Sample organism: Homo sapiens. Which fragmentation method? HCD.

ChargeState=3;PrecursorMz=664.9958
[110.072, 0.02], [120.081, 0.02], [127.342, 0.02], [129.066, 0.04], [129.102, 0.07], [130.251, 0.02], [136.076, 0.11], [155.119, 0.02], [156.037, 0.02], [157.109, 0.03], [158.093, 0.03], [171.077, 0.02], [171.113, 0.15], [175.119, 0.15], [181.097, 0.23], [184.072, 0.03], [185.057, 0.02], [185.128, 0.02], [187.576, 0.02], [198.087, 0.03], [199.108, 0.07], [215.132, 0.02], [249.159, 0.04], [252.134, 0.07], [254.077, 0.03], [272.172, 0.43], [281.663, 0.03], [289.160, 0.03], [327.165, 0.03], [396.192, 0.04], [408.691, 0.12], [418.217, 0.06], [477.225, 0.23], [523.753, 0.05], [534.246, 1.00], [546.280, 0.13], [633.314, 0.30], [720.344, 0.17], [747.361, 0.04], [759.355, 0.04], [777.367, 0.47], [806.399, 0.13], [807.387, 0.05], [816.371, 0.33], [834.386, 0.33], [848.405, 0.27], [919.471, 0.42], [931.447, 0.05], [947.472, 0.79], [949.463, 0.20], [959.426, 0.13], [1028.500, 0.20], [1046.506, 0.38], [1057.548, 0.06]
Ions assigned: 120.081 (immonium F), 129.066 (int AG), 157.109 (y1-H2O), 158.093 (y1-NH3), 171.113 (int PT-CO), 175.119 (y1), 181.097 (int PT-H2O), 199.108 (int PT), 327.165 (int PTAG), 408.691 (b8-H2O++), 418.217 (b4), 477.225 (y5), 523.753 (y12++), 534.246 (y6), 546.280 (b5), 633.314 (b6), 720.344 (y8), 747.361 (b7), 759.355 (y9-H2O), 777.367 (y9), 807.387 (b18-NH3++), 816.371 (b8-H2O), 834.386 (b8), 848.405 (y10), 919.471 (a9), 931.447 (y11-H2O), 947.472 (b9), 949.463 (y11), 1028.500 (y12-H2O), 1046.506 (y12)
Sequence: RGFGQSNSLPTAGSVGGGMGR, almost certain, 99%
Modifications: none
Molecular formula: C81H133N29O28S
Theoretical neutral mass: 1991.9596 Da
Precursor mass error: +3.0 ppm
Share of listed intensity explained: 81%
Bonds covered: 13 of 20
Protein match: Protein Smaug homolog 1 (SAMD4A, Q9UPU9)
Protein positions: 573-593
Residues the ladder does not order: R1-G4, S14-V15, G17-G20